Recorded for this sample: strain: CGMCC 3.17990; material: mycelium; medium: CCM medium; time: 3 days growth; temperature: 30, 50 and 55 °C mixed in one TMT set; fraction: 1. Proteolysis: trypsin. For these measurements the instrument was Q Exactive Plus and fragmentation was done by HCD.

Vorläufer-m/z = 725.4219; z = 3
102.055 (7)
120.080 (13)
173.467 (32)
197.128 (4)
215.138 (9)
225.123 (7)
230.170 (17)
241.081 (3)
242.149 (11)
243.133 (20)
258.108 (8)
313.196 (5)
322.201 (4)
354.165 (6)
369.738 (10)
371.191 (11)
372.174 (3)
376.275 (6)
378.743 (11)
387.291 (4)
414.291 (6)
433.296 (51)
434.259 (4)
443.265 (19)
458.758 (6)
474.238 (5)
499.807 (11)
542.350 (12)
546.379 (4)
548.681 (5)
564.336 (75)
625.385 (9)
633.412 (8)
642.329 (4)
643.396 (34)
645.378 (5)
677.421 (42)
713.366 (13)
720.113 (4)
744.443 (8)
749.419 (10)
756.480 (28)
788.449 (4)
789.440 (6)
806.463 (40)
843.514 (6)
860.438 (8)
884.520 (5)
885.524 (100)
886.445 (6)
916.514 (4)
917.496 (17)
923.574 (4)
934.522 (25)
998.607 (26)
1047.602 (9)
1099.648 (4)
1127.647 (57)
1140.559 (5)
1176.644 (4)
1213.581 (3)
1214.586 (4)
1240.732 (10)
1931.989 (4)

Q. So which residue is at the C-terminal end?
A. Lysine, i.e. K.

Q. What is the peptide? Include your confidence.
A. [TMT6plex]-AIQTLELELQEIM[Carbamidomethyl]K[TMT6plex]
Probability: 0.90

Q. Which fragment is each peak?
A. 102.055 -> imm E, 197.128 -> internal TL-H2O, 215.138 -> internal TL, 225.123 -> internal LE-H2O, 230.170 -> tag ion, 242.149 -> internal IQ, 243.133 -> internal LE, 258.108 -> internal QE, 354.165 -> internal ELE-H2O, 371.191 -> internal ELQ, 372.174 -> internal ELE, 376.275 -> y_1, 414.291 -> b_2, 458.758 -> y_5-H2O(2+), 542.350 -> b_3, 564.336 -> y_2, 625.385 -> b_4-H2O, 643.396 -> b_4, 677.421 -> y_3, 756.480 -> b_5, 788.449 -> y_4-H2O, 789.440 -> y_4-NH3, 806.463 -> y_4, 885.524 -> b_6, 916.514 -> y_5-H2O, 917.496 -> y_5-NH3, 934.522 -> y_5, 998.607 -> b_7, 1047.602 -> y_6, 1099.648 -> a_8, 1127.647 -> b_8, 1176.644 -> y_7, 1240.732 -> b_9

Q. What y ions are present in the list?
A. y1, y2, y3, y4, y5, y6 and y7.

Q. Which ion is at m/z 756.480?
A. m/z 756.480 corresponds to b_5, i.e. the first 5 residues (AIQTL), charge 1+.